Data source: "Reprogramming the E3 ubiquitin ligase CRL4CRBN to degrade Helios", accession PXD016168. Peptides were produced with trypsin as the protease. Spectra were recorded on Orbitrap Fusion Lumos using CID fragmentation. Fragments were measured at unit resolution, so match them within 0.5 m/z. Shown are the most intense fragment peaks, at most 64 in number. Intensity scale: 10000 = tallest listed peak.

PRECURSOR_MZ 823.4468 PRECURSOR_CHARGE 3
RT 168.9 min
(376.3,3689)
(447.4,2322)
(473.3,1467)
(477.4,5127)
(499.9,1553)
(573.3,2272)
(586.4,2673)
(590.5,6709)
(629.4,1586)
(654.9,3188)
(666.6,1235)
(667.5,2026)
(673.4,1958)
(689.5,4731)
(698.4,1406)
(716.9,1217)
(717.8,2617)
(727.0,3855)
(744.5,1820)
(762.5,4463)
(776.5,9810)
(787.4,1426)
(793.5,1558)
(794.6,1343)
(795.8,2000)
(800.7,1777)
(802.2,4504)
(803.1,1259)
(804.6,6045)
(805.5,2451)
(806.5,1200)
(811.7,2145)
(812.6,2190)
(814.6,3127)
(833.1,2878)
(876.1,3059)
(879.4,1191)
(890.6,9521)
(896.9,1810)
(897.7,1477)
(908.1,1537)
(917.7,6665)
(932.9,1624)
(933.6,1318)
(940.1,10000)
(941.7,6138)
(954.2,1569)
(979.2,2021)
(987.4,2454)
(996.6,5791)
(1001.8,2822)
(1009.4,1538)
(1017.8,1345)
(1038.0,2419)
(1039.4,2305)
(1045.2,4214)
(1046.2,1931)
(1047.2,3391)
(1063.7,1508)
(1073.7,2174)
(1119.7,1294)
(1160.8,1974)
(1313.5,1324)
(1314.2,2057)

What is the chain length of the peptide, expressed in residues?
Its length is 17 residues.

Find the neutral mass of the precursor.
Neutral mass = 3 × (m/z − 1.00728) = 2467.319 Da.

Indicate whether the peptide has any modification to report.
Yes, the peptide has a TMT 6/10/11-plex tag on the N-terminus, oxidation on M6 and a TMT 6/10/11-plex tag on K17.

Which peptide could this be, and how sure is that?
[TMT6plex]-LQDQHM[Oxidation]FYSGVIDVITK[TMT6plex]
Confidence in the match: very high

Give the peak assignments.
y1 (376.3); y2 (477.4); b6++ (499.9); b7++ or y3-NH3 (573.3); b3 (586.4); y3 (590.5); b8++ (654.9); y4 (689.5); b9++ (698.4); b10++ (727.0); b11++ (776.5); y12-H2O++ (800.7); y5 (804.6); y5 iso1 (805.5); b12++ (833.1); b13++ (890.6); y6 (917.7); b14++ (940.1); b15++ (996.6); b16++ (1047.2); y16++ (1063.7); y8 (1073.7); y9 (1160.8)

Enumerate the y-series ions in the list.
y1, y2, y3, y4, y5, y6, y8, y9 and y16.

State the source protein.
Solute carrier family 25 member 32 (SLC25A32, Q9H2D1), residues 252 to 268.